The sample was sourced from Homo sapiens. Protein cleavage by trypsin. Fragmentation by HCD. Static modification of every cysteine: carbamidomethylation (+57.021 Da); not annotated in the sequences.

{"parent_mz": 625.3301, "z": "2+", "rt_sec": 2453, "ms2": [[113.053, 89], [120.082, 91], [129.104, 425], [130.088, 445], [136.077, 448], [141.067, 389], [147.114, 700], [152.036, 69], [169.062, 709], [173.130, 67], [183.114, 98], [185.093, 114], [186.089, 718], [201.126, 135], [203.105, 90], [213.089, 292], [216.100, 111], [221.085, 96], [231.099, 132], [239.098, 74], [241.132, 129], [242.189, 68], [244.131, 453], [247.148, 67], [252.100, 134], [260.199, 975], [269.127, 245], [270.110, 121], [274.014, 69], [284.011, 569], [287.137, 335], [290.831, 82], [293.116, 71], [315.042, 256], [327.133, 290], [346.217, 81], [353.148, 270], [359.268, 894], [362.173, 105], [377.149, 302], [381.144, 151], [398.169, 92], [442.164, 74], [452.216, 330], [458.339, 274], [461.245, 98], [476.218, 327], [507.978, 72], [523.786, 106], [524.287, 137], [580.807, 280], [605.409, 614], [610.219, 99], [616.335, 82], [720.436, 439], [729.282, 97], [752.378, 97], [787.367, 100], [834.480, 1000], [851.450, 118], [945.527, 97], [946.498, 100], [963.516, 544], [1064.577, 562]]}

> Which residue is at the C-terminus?
Lysine, symbol K.

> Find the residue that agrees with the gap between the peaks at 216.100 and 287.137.
With a residue mass of 71.037, alanine (A) matches the gap of 71.037.

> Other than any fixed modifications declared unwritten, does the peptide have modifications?
Yes. Reportable: carbamylation on the N-terminus.

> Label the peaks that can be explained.
y1 +K = 147.114, y2 +L = 260.199, y3 +V = 359.268, y4 +V = 458.339, y5 +F = 605.409, y6 +D = 720.436, y7 +N = 834.480, y8 +E = 963.516, b2 +[Carbamyl]-TA = 216.100, b3 +A = 287.137, y1-H2O = 129.104, y1-NH3 = 130.088, y2-H2O = 242.189, y8-NH3 = 946.498, b3-H2O = 269.127, b4-H2O = 398.169, int. FV = 247.148, int. FVV = 346.217, int. DFV = 362.173, int. NDF = 377.149, int. DFVV = 461.245, int. NDFV = 476.218, immonium F = 120.082

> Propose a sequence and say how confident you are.
[Carbamyl]-TAAENDFVVLK - firm

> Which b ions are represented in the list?
b2 and b3.

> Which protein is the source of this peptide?
Keratin, type II cytoskeletal 4 (KRT4, P19013), residues 235 to 245.